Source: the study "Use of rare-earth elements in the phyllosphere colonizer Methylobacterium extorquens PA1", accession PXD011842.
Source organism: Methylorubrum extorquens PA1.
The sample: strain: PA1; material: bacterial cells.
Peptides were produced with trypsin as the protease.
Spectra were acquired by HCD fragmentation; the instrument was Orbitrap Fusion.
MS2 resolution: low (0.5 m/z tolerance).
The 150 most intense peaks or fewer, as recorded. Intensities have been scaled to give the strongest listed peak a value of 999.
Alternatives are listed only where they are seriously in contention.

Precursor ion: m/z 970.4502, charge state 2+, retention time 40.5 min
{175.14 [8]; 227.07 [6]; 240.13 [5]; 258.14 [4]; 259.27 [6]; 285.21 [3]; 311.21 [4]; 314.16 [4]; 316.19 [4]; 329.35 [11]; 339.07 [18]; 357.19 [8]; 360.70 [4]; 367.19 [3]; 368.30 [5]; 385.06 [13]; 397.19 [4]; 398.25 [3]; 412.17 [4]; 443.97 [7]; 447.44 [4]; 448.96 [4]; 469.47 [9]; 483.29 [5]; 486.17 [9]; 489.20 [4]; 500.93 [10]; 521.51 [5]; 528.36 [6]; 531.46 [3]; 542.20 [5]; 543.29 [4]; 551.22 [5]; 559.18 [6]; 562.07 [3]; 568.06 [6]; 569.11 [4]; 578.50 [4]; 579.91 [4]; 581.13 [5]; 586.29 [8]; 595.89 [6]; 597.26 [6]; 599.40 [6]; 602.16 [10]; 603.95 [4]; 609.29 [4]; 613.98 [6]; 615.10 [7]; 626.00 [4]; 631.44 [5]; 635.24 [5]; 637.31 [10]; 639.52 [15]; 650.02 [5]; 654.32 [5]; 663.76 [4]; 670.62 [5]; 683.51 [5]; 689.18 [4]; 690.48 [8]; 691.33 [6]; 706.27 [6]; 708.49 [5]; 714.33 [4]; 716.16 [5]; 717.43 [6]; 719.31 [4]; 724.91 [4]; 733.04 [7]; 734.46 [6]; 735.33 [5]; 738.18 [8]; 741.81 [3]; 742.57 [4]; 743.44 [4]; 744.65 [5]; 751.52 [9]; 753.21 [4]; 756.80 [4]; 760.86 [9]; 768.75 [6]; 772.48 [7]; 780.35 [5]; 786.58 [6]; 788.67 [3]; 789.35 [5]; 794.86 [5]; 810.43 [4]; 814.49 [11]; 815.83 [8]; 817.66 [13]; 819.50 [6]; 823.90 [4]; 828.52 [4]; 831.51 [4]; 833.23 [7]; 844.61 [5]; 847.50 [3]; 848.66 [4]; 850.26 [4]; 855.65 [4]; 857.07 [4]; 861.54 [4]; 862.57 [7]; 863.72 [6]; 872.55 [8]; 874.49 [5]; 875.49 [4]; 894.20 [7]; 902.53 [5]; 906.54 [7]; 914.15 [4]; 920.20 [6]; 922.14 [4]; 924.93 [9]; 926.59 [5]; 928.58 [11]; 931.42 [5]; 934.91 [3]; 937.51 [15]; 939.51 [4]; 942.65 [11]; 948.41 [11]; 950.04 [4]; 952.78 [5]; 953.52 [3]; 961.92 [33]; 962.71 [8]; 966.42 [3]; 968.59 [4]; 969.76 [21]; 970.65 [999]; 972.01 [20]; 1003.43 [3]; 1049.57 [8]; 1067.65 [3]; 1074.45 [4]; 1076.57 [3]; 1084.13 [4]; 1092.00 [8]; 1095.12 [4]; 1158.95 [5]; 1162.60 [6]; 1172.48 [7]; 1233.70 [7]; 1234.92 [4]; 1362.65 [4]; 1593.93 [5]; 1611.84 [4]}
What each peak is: 175.14 y1, 531.46 y4, 751.52 y6, 937.51 y8, 626.00 y11^2, 259.27 b3, 874.49 b9, 1003.43 b10, 743.44 b8-18, 1172.48 b12-17, 961.92 precursor-18^2
Suggested sequence: SGNAC(cam)AEALEGEGYRVTR (confidence 99%)
PTMs: carbamidomethylation on C5; Formula: C78H126N26O30S; Monoisotopic mass: 1938.8854 Da; Bond coverage: 7 of 17; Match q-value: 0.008; Neutral mass: 1938.886 Da; Order not shown by the fragments: S1-N3, A4-E7, A8-L9, G11-E12, G13-Y14, R15-T17